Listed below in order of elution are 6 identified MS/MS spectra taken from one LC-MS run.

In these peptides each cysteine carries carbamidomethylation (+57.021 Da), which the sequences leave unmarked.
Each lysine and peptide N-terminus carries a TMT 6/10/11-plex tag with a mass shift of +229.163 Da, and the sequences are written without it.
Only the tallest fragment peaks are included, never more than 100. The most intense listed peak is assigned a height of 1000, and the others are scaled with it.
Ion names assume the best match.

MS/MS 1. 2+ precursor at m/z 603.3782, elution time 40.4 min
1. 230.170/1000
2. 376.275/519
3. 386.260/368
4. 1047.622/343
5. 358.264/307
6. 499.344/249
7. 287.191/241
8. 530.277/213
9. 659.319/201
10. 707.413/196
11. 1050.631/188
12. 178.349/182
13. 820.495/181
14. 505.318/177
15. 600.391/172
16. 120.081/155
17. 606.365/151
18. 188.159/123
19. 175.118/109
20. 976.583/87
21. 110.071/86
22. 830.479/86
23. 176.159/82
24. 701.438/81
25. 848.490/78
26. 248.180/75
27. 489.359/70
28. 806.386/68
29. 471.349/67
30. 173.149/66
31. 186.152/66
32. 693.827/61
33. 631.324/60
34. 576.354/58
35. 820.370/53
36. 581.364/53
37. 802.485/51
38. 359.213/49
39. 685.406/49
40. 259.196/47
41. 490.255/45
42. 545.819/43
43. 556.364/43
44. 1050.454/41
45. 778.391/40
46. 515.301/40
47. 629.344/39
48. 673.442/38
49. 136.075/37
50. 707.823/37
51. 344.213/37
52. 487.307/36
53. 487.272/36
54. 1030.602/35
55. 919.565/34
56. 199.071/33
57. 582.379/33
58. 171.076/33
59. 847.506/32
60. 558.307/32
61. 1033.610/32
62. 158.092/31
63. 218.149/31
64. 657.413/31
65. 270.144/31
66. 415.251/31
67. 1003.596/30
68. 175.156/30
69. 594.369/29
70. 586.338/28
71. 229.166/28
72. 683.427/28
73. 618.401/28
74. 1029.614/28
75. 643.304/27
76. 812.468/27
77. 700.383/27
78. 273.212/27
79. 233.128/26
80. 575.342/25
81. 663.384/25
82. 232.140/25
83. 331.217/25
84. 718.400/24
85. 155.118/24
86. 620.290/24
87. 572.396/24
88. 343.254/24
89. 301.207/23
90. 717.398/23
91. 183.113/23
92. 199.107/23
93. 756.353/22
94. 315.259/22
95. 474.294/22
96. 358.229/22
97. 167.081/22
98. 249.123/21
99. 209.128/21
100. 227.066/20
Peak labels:
* 376.275 = y1 +K
* 505.318 = y2 +E
* 606.365 = y3 +T
* 707.413 = y4 +T
* 820.495 = y5 +L
* 919.565 = y6 +V
* 287.191 = b1 +G
* 386.260 = b2 +V
* 499.344 = b3 +L
* 600.391 = b4 +T
* 701.438 = b5 +T
* 830.479 = b6 +E
* 487.307 = y2-18
* 802.485 = y5-18
* 582.379 = b4-18
* 683.427 = b5-18
* 812.468 = b6-18
* 259.196 = a1
* 358.264 = a2
* 471.349 = a3
* 572.396 = a4
* 673.442 = a5
* 594.369 = prec-18^2
* 415.251 = internal VLTT
* 230.170 = cleaved tag
Sequences that fit:
1) GVLTTEK: 99%
Calculated monoisotopic mass: 1204.7433 Da | Bonds covered: 6 of 6

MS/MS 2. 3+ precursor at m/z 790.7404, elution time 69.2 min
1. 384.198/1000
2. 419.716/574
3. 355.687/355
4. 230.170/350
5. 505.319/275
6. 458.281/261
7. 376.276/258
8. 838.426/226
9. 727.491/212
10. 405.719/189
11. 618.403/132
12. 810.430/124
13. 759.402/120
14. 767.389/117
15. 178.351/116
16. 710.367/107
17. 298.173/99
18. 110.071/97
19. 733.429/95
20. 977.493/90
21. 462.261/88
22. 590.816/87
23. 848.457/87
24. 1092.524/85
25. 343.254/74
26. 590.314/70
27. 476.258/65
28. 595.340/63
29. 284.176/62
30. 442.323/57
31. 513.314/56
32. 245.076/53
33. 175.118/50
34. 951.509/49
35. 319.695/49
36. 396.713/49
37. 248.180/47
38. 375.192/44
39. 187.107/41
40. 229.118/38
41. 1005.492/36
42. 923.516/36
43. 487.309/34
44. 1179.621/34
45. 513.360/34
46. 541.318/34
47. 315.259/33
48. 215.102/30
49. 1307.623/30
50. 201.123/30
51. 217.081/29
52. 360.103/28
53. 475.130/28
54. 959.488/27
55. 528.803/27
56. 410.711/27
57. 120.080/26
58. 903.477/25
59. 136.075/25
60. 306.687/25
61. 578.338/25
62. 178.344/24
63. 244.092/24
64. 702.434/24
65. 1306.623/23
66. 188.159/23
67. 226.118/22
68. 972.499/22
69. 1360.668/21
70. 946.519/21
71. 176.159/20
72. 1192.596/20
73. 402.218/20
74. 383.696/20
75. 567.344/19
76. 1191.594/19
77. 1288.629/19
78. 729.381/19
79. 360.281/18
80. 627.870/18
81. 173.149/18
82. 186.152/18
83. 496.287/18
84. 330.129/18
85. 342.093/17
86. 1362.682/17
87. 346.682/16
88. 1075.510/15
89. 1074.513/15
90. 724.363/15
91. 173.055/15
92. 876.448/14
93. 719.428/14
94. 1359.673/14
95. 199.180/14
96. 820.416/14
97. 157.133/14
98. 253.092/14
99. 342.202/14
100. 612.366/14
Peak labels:
* 376.276 = y1 +K
* 505.319 = y2 +E
* 618.403 = y3 +I
* 733.429 = y4 +D
* 848.457 = y5 +D
* 977.493 = y6 +E
* 1092.524 = y7 +D
* 1191.594 = y8 +V
* 1306.623 = y9 +D
* 343.254 = b1 +L
* 458.281 = b2 +D
* 595.340 = b3 +H
* 298.173 = b3^2
* 710.367 = b4 +D
* 355.687 = b4^2
* 767.389 = b5 +G
* 384.198 = b5^2
* 838.426 = b6 +A
* 419.716 = b6^2
* 951.509 = b7 +I
* 476.258 = b7^2
* 1179.621 = b9 +LD
* 590.314 = b9^2
* 487.309 = y2-18
* 959.488 = y6-18
* 1074.513 = y7-18
* 346.682 = b4-18^2
* 375.192 = b5-18^2
* 820.416 = b6-18
* 410.711 = b6-18^2
* 315.259 = a1
* 567.344 = a3
* 810.430 = a6
* 923.516 = a7
* 173.055 = internal DG
* 187.107 = internal DV-28
* 201.123 = internal LD-28
* 215.102 = internal DV
* 217.081 = internal DE-28
* 229.118 = internal LD
* 244.092 = internal DGA
* 245.076 = internal DE
* 253.092 = internal DH
* 330.129 = internal DVD
* 342.093 = internal DED-18
* 342.202 = internal ILD
* 360.103 = internal DED
* 475.130 = internal DEDD
* 110.071 = imm(H)
* 230.170 = cleaved tag
* 590.816 = b9^2+i
* 1075.510 = y7-18+i
* 1192.596 = y8+i
* 1307.623 = y9+i
Sequences that fit:
1) LDHDGAILDVDEDDIEK: 99%
Calculated monoisotopic mass: 2369.2004 Da | Bonds covered: 16 of 16 | Protein: Unconventional myosin-XVIIIa (Myo18a, Q9JMH9) | Position in protein: 382-398

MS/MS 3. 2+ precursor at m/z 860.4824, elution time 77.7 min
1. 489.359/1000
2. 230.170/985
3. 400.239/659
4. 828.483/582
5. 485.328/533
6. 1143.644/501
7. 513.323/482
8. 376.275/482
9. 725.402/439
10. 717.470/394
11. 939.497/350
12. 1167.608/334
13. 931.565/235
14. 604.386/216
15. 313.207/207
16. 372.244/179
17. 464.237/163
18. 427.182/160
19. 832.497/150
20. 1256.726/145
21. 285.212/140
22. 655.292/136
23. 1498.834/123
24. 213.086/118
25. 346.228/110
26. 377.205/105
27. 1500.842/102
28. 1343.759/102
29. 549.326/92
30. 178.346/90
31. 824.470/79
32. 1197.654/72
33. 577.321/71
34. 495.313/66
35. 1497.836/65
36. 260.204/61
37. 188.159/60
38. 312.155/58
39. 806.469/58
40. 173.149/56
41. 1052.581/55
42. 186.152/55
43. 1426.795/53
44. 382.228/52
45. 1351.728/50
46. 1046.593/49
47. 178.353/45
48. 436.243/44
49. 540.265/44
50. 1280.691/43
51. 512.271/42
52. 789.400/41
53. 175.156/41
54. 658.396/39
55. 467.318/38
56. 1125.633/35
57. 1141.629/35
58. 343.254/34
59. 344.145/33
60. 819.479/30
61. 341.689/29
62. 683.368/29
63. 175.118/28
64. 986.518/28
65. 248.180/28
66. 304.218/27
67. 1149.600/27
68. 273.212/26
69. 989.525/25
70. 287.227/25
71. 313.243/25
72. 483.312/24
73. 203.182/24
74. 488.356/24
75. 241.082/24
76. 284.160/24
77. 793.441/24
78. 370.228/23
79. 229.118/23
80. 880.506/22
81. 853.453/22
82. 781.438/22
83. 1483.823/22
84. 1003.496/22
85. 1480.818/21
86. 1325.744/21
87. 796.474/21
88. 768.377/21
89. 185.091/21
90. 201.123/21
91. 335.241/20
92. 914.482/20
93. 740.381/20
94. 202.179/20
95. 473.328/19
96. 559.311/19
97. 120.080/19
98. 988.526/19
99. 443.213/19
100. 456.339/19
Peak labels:
* 376.275 = y1 +K
* 489.359 = y2 +L
* 604.386 = y3 +D
* 717.470 = y4 +L
* 832.497 = y5 +D
* 931.565 = y6 +V
* 1046.593 = y7 +D
* 1143.644 = y8 +P
* 1256.726 = y9 +L
* 1343.759 = y10 +S
* 377.205 = b1 +M[Oxidation]
* 464.237 = b2 +S
* 577.321 = b3 +L
* 789.400 = b5 +PD
* 1003.496 = b7 +VD
* 1125.633 = y8-18
* 1325.744 = y10-18
* 400.239 = b2-64
* 513.323 = b3-64
* 559.311 = b3-18
* 725.402 = b5-64
* 824.470 = b6-64
* 939.497 = b7-64
* 1052.581 = b8-64
* 1167.608 = b9-64
* 1280.691 = b10-64
* 436.243 = a2
* 549.326 = a3
* 828.483 = prec-64^2
* 312.155 = internal PDV
* 344.145 = internal DLD
* 427.182 = internal PDVD
* 443.213 = internal DVDL
* 540.265 = internal PDVDL
* 655.292 = internal PDVDLD
* 230.170 = cleaved tag
Sequences that fit:
1) M[Oxidation]SLPDVDLDLK: 99%
Calculated monoisotopic mass: 1718.9530 Da | Bonds covered: 10 of 10 | Protein: Neuroblast differentiation-associated protein AHNAK (AHNAK, Q09666) | Position in protein: 1067-1077

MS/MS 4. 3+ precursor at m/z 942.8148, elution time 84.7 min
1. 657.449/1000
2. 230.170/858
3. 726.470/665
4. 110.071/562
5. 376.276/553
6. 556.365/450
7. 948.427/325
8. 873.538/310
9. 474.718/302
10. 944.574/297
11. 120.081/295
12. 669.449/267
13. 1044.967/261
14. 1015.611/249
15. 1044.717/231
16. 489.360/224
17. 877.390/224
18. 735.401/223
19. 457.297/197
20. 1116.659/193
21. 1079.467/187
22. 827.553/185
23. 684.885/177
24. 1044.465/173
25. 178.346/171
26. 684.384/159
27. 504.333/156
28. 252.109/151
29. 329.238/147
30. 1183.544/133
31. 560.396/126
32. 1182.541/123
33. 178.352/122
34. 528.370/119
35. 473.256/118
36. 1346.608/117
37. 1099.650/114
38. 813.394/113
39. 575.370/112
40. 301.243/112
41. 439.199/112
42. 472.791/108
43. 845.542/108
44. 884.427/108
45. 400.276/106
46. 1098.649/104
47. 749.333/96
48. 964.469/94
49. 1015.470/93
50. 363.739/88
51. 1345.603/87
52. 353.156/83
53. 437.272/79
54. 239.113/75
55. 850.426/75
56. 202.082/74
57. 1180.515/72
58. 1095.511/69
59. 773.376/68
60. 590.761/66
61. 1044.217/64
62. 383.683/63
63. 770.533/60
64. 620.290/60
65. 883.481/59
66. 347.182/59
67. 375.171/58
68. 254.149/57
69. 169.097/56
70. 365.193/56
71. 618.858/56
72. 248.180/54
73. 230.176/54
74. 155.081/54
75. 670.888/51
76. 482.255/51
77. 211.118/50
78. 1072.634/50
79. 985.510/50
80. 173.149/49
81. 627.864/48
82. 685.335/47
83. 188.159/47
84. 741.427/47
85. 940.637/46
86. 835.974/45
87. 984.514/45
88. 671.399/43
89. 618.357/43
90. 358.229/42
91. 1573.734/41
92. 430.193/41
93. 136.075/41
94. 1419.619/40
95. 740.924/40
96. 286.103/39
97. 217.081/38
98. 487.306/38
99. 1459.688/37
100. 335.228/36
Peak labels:
* 376.276 = y1 +K
* 489.360 = y2 +L
* 560.396 = y3 +A
* 657.449 = y4 +P
* 770.533 = y5 +L
* 827.553 = y6 +G
* 940.637 = y7 +L
* 358.229 = b1 +Q
* 473.256 = b2 +D
* 620.290 = b3 +M[Oxidation]
* 749.333 = b4 +E
* 877.390 = b5 +Q
* 948.427 = b6 +A
* 1079.467 = b7 +M
* 1180.515 = b8 +T
* 685.335 = b4-64
* 813.394 = b5-64
* 884.427 = b6-64
* 1015.470 = b7-64
* 1419.619 = b11-64
* 230.170 = cleaved tag
Sequences that fit:
1) QDM[Oxidation]EQAMTSSEMANSLGLPALK: 90%
Calculated monoisotopic mass: 2825.4015 Da | Bonds covered: 15 of 21 | Protein: ADP-ribosylation factor-like protein 1 (ARL1, P40616) | Position in protein: 128-149

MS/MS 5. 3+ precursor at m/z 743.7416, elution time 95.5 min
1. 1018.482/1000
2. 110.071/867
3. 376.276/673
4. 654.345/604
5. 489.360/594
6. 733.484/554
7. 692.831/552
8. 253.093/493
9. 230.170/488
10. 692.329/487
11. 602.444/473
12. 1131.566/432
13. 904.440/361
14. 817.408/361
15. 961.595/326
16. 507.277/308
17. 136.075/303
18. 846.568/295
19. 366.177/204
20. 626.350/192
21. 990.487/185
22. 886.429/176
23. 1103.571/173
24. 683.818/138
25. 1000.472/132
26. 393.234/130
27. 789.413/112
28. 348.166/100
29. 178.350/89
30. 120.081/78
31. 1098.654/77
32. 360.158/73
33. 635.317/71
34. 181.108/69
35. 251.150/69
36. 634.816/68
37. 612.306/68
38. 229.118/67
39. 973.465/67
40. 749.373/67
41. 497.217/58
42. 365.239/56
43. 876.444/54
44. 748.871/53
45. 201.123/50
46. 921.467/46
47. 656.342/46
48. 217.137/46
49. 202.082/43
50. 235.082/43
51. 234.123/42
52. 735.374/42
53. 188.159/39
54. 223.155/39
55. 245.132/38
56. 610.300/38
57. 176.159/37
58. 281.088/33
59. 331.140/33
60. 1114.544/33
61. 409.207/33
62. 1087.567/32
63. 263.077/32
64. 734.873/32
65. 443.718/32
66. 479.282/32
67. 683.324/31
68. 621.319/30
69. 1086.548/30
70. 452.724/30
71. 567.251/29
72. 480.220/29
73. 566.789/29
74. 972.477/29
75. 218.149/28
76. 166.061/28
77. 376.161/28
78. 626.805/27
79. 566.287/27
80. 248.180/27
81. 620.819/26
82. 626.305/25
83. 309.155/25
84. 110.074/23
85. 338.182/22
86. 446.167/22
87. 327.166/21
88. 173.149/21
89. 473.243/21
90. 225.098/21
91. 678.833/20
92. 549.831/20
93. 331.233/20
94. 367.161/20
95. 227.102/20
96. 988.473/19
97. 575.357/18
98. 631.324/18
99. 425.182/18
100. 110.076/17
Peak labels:
* 376.276 = y1 +K
* 489.360 = y2 +L
* 602.444 = y3 +L
* 733.484 = y4 +M
* 846.568 = y5 +I
* 961.595 = y6 +D
* 1098.654 = y7 +H
* 549.831 = y7^2
* 393.234 = b1 +Y
* 507.277 = b2 +N
* 654.345 = b3 +F
* 817.408 = b4 +Y
* 904.440 = b5 +S
* 1018.482 = b6 +N
* 1131.566 = b7 +L
* 634.816 = b8^2 +H
* 692.329 = b9^2 +D
* 748.871 = b10^2 +I
* 886.429 = b5-18
* 1000.472 = b6-18
* 1114.544 = b7-17
* 626.305 = b8-17^2
* 683.324 = b9-18^2
* 683.818 = b9-17^2
* 365.239 = a1
* 479.282 = a2
* 626.350 = a3
* 789.413 = a4
* 876.444 = a5
* 990.487 = a6
* 1103.571 = a7
* 201.123 = internal DI-28
* 202.082 = internal SN
* 217.137 = internal IM-28
* 223.155 = internal LH-28
* 225.098 = internal HD-28
* 229.118 = internal DI
* 245.132 = internal IM
* 251.150 = internal LH
* 253.093 = internal HD
* 360.158 = internal DIM
* 366.177 = internal LHD
* 425.182 = internal NFY
* 473.243 = internal DIML
* 480.220 = internal NLHD
* 497.217 = internal HDIM
* 110.071 = imm(H)
* 120.081 = imm(F)
* 136.075 = imm(Y)
* 230.170 = cleaved tag
* 626.805 = b8-17^2+i
* 635.317 = b8^2+i
* 692.831 = b9^2+i
* 749.373 = b10^2+i
Sequences that fit:
1) YNFYSNLHDIMLLK: 99%
Calculated monoisotopic mass: 2228.2069 Da | Bonds covered: 13 of 13 | Protein: Mast cell protease 4 (Mcpt4, P21812) | Position in protein: 101-114

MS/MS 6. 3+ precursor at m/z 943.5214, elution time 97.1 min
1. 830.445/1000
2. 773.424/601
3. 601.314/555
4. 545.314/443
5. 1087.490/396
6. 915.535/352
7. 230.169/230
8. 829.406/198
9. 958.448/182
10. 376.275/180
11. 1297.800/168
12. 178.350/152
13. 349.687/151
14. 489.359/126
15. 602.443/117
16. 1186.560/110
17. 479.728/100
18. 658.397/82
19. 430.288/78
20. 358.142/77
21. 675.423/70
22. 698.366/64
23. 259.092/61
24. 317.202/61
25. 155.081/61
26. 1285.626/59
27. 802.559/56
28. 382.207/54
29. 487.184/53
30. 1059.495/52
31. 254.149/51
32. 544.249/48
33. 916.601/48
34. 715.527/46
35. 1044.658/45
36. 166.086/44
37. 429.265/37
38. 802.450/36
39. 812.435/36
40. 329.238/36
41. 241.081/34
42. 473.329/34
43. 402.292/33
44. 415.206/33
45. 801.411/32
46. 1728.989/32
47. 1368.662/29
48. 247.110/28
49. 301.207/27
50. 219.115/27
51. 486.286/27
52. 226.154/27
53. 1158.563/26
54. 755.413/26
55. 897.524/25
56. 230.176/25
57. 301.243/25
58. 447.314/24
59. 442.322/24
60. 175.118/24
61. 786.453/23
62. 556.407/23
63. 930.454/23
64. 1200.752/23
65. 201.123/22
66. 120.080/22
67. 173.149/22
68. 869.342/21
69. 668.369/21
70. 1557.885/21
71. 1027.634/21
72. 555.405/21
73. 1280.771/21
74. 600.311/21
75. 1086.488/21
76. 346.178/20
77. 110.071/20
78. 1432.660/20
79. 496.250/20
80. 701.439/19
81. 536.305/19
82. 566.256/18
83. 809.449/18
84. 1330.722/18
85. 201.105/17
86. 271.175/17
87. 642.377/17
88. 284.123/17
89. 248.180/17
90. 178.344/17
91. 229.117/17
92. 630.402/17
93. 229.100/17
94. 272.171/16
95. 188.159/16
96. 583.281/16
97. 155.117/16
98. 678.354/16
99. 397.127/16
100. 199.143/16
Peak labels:
* 376.275 = y1 +K
* 489.359 = y2 +L
* 602.443 = y3 +L
* 715.527 = y4 +L
* 802.559 = y5 +S
* 916.601 = y6 +N
* 1044.658 = y7 +Q
* 1200.752 = y9 +GV
* 1297.800 = y10 +P
* 301.207 = b1 +A
* 429.265 = b2 +Q
* 486.286 = b3 +G
* 601.314 = b4 +D
* 698.366 = b5 +P
* 829.406 = b6 +M
* 958.448 = b7 +E
* 1087.490 = b8 +E
* 1186.560 = b9 +V
* 1285.626 = b10 +V
* 1432.660 = b11 +M[Oxidation]
* 1027.634 = y7-17
* 1280.771 = y10-17
* 1368.662 = b11-64
* 801.411 = a6
* 930.454 = a7
* 1059.495 = a8
* 1158.563 = a9
* 254.149 = internal VPG
* 346.178 = internal VVM[Oxidation]
* 358.142 = internal PME
* 382.207 = internal PGVQ
* 487.184 = internal PMEE
* 496.250 = internal PGVQN
* 583.281 = internal PGVQNS
* 230.169 = cleaved tag
Sequences that fit:
1) AQGDPMEEVVM[Oxidation]VPGVQNSLLLK: 90%
Calculated monoisotopic mass: 2827.5229 Da | Bonds covered: 20 of 21 | Protein: Collagen alpha-1(XIV) chain (Col14a1, B7ZNH7) | Position in protein: 773-794

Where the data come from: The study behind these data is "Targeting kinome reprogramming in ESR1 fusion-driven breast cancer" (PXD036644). The study covers Homo sapiens and Mus musculus. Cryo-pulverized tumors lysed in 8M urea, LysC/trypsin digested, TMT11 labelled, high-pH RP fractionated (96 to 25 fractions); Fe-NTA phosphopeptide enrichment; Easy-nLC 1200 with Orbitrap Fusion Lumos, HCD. Recorded for this sample: material: patient-derived xenograft tumor; clinical group: ER-positive breast cancer; fraction: 05. The peptides result from digestion with trypsin. The peptide ions were fragmented by HCD.